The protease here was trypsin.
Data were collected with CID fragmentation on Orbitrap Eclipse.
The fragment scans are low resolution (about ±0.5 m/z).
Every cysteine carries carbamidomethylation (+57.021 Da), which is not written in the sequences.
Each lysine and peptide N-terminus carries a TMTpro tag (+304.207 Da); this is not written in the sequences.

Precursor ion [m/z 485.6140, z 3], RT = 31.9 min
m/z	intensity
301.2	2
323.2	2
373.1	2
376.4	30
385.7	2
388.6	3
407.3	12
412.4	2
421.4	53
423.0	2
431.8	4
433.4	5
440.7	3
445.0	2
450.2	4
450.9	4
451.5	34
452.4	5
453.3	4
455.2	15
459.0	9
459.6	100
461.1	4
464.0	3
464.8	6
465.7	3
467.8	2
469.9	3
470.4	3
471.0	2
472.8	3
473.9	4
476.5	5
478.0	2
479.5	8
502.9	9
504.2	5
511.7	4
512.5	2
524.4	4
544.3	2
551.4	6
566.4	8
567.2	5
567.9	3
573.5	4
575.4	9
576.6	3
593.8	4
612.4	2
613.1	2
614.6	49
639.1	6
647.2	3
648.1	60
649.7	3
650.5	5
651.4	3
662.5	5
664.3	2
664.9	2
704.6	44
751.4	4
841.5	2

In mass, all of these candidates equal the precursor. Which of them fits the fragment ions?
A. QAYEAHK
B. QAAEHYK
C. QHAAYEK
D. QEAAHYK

B, sequence QAAEHYK. Matched b and y ions per candidate: 6 for A, 14 for B, 5 for C and 10 for D.

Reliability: 0.99
Peak labels: 376.4 is y3^2+ | 421.4 is b5^2+ | 451.5 is y1 | 452.4 is y1 13C | 502.9 is b6^2+ or y6-H2O^2+ | 575.4 is b3 | 576.6 is b3 13C | 614.6 is y2 | 704.6 is b4 | 841.5 is b5